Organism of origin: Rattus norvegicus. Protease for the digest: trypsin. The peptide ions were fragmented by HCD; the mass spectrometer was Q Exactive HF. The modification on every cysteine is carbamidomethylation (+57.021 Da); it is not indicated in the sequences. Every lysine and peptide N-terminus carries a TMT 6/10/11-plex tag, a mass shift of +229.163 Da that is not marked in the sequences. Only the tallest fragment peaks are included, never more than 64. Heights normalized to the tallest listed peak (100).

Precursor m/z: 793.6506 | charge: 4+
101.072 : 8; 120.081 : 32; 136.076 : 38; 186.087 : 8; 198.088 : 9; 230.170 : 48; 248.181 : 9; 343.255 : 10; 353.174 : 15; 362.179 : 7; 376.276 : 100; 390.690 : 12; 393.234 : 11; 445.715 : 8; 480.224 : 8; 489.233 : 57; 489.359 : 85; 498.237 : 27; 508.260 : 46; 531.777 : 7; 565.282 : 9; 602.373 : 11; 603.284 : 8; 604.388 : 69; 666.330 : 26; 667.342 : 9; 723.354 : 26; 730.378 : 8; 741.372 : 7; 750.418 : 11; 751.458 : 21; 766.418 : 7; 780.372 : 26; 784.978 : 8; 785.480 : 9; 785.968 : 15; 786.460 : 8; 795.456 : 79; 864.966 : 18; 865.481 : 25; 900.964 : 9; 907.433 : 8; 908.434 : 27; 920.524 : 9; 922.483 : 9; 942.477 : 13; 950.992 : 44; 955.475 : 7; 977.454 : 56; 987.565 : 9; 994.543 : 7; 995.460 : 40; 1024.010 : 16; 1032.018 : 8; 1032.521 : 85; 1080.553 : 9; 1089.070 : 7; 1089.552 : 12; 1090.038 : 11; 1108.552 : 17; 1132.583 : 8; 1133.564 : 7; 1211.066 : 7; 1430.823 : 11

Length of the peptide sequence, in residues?
It has 22 residues.

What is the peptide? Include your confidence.
YN[Deamidated]GTGGQSIYGDKFDDENFDLK
Confidence in the match: confident

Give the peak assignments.
376.276 is y1; 489.359 is y2; 604.388 is y3; 751.458 is y4; 994.543 is y6; 864.966 is y10^2+; 922.483 is y11^2+; 950.992 is y12^2+; 1032.521 is y13^2+; 1089.070 is y14^2+; 1132.583 is y15^2+; 393.234 is b1; 508.260 is b2; 565.282 is b3; 666.330 is b4; 723.354 is b5; 780.372 is b6; 908.434 is b7; 995.460 is b8; 1108.552 is b9; 900.964 is b13^2+; 1032.018 is b15^2+; 1211.066 is b18^2+; 942.477 is y12-NH3^2+; 1024.010 is y13-NH3^2+; 1080.553 is y14-NH3^2+; 977.454 is b8-H2O; 186.087 is internal GQ; 101.072 is imm. Q; 120.081 is imm. F; 136.076 is imm. Y; 230.170 is intact tag

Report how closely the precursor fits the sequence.
Since the calculated m/z is 793.6486, the error works out to +2.5 ppm.